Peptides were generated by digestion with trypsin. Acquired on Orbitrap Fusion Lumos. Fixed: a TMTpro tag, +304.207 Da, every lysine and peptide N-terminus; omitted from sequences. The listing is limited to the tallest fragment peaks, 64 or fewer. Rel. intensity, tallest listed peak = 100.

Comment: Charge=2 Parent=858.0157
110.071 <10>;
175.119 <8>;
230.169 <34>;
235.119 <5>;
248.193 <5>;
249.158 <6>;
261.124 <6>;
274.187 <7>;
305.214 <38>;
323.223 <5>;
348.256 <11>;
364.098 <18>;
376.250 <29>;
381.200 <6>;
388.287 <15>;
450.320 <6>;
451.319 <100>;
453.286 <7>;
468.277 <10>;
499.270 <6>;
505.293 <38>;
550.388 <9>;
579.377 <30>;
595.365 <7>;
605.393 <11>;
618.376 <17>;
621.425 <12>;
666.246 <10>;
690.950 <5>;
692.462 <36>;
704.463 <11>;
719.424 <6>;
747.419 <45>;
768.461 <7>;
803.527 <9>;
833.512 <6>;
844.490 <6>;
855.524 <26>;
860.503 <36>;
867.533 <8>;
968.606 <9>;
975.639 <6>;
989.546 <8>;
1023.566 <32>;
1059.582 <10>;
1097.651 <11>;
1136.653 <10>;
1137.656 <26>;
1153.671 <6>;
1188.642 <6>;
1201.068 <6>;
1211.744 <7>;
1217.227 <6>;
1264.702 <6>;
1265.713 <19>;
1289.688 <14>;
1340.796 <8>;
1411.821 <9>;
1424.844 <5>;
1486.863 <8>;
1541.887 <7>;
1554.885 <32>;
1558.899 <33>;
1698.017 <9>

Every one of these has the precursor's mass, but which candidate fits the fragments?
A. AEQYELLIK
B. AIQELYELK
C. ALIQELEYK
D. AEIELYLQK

It's D: AEIELYLQK. How many b and y ions match? 4 for A, 3 for B, 3 for C and 14 for D.

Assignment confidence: secure, 99%
Identified fragments: 305.214: intact tag | 348.256: a1 | 376.250: b1 | 451.319: y1 | 505.293: b2 | 579.377: y2 | 618.376: b3 | 692.462: y3 | 719.424: a4 | 747.419: b4 | 855.524: y4 | 860.503: b5 | 968.606: y5 | 1023.566: b6 | 1097.651: y6 | 1136.653: b7 | 1264.702: b8